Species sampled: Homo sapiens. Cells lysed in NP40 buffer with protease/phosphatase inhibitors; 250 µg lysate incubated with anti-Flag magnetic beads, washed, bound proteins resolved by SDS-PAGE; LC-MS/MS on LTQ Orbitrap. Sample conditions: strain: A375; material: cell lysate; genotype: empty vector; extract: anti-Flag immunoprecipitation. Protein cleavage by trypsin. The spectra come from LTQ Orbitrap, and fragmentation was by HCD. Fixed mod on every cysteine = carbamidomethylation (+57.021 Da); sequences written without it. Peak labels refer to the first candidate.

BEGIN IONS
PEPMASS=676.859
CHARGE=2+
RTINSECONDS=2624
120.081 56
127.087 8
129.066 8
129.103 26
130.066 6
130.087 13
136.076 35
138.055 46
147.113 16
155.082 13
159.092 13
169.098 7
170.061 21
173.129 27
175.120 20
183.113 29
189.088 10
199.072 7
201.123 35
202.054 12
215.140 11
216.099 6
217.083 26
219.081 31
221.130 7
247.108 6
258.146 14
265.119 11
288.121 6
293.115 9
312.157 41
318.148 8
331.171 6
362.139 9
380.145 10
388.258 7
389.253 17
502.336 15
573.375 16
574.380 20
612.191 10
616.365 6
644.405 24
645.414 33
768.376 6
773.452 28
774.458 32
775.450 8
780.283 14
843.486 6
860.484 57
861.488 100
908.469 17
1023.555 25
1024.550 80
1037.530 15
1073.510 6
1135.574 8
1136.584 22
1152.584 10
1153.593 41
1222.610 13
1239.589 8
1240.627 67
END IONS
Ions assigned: 175.120 y1+, 389.253 y3+, 502.336 y4+, 573.375 y5+, 644.405 y6+, 773.452 y7+, 860.484 y8+, 1023.555 y9+, 1152.584 y10+, 201.123 b2+, 1135.574 y10-NH3+, 1222.610 y11-NH3+, 183.113 b2-H2O+, 312.157 b3-H2O+, 173.129 a2+, 288.121 int SEA, 380.145 int SEY, 136.076 immonium Y
Best candidate: ISEYSEAAITIR
Probability: 0.99
Explained intensity: 32% | Backbone bonds with an ion: 9 of 11 | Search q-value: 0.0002 | Protein match: Probable ATP-dependent RNA helicase DDX46 (DDX46, Q7L014) | Location: 958-969 | Taxon: Homo sapiens | Order not shown by the fragments: I1-S2, T10-I11
Further peaks fit a co-eluting peptide: AM[Oxidation]VEYEIDLQK (2+, m/z 677.83): 147.113 y1+, 219.081 b2+, 318.148 b3+, 388.258 y3+, 616.365 y5+, 908.469 y7+, 1136.584 y9+